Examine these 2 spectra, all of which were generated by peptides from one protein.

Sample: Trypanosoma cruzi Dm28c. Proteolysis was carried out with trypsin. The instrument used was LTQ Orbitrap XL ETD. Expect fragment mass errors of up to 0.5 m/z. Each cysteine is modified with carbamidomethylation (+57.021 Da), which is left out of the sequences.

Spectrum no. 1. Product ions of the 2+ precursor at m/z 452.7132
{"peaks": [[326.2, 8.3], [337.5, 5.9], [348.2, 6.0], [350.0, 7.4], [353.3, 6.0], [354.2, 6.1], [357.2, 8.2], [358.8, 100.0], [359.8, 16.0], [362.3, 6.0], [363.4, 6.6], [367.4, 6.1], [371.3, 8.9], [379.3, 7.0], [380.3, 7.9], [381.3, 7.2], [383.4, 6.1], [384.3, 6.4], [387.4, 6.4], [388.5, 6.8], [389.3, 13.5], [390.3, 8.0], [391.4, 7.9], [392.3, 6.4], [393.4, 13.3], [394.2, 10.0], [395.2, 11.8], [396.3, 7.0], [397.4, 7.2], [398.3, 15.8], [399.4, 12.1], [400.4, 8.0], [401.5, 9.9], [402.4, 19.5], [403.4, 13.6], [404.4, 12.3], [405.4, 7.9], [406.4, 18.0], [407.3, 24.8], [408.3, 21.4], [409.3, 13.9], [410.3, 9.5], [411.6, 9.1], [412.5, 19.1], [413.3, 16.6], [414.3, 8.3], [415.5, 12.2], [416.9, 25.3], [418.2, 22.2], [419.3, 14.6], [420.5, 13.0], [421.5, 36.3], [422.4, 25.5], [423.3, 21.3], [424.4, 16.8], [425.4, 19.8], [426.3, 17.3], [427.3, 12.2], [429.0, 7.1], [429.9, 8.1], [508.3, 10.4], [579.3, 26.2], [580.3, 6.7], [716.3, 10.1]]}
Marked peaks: 508.3 -> y4, 579.3 -> y5 +A, 716.3 -> y6 +H, 358.8 -> y6^2, 326.2 -> b3 +TSH, 580.3 -> y5+i
Potential peptides:
1) TSHAMTEK | 0.95

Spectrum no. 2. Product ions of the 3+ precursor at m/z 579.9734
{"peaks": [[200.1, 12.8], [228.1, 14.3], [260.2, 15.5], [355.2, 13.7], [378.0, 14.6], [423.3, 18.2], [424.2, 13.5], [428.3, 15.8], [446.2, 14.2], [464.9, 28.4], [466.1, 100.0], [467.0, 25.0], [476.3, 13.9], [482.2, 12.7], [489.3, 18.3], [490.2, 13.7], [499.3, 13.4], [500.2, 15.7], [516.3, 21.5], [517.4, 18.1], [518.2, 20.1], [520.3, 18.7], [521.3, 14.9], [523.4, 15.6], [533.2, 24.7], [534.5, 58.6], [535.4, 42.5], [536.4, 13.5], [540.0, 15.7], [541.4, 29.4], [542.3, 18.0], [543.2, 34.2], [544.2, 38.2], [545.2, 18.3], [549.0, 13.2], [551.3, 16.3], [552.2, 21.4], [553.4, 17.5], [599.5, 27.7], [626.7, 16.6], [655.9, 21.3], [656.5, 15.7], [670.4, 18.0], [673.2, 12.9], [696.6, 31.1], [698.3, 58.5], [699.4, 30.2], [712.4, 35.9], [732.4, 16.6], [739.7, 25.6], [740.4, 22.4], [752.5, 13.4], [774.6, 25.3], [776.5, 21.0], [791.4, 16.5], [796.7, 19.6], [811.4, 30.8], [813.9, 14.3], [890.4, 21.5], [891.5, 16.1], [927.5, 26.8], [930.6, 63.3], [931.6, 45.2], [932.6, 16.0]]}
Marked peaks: 260.2 -> y2 +LK, 423.3 -> y3 +Y, 698.3 -> y5 +QF, 811.4 -> y6 +L, 534.5 -> y9^2 +GAE, 599.5 -> y10^2 +E, 655.9 -> y11^2 +L, 712.4 -> y12^2 +L, 776.5 -> y14^2 +GA, 428.3 -> b5, 541.4 -> b6 +L, 670.4 -> b7 +E, 927.5 -> b10 +GAE, 796.7 -> b15^2, 523.4 -> b6-H2O, 699.4 -> y5+i
Potential peptides:
1) ADGALLEGAELQFYLK | 0.98

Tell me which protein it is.
40S ribosomal protein S8 (TCDM_07254, V5BJK3).

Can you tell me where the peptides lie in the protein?
TSHAMTEK (177-184), ADGALLEGAELQFYLK (234-249).

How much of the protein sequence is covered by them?
24 of 256 residues (9%).